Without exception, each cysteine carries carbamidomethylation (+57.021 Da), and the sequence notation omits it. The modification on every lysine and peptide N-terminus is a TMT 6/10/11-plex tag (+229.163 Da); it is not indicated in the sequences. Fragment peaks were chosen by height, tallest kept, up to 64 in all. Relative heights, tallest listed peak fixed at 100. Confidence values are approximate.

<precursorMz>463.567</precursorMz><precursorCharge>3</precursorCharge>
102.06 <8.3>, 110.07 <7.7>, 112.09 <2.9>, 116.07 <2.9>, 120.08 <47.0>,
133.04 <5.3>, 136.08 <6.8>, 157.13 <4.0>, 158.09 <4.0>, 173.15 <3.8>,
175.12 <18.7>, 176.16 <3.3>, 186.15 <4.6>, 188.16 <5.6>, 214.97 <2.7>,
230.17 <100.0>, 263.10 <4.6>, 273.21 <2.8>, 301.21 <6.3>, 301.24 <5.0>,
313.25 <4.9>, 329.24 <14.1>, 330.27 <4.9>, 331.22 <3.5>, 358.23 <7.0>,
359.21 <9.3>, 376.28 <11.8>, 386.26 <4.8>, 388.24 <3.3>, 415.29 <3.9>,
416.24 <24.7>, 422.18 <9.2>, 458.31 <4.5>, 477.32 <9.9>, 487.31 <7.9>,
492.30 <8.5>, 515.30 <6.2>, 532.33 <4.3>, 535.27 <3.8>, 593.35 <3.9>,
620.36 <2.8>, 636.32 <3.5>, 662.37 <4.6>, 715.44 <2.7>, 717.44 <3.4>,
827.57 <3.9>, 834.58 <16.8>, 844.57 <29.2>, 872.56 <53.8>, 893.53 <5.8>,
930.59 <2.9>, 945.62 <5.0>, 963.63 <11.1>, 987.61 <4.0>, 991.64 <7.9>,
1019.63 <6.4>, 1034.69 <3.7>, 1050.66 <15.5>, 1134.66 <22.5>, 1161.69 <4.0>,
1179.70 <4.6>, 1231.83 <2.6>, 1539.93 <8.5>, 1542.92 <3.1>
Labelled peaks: 175.12 y1 +R, 422.18 y3 +CS, 535.27 y4 +I, 636.32 y5 +T, 329.24 b1 +V, 492.30 b2 +Y, 593.35 b3 +T, 158.09 y1-NH3, 301.24 a1, 112.09 immonium R-NH3, 133.04 immonium C(cam), 136.08 immonium Y, 230.17 tag ion
Likeliest peptide: VYTCTICSR
Confidence in the match: high, 90%
Mods: only the fixed ones | Backbone bonds with an ion: 7 of 8 | Source protein: Zinc finger protein 384 (ZNF384, Q8TF68) | Residues: 432-440 | Observed mass: 1387.679 Da | Residues the ladder does not order: C7-S8

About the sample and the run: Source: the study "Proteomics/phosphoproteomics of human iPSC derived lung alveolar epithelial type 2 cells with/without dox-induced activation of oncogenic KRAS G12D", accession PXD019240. Source species: Homo sapiens. Recorded for this sample: strain: iPSC line with NKX2-1 GFP and SFTPC tdTomato reporters; material: iPSC-derived alveolar epithelial type 2 cells; genotype: doxycycline-inducible KRAS G12D in AAVS1; extract: whole proteome; tmt mix: doxycycline vs vehicle. Peptides were produced with trypsin as the protease. Analysis was carried out on Q Exactive HF-X. The software merged each recognised isotope cluster into one peak at charge 1.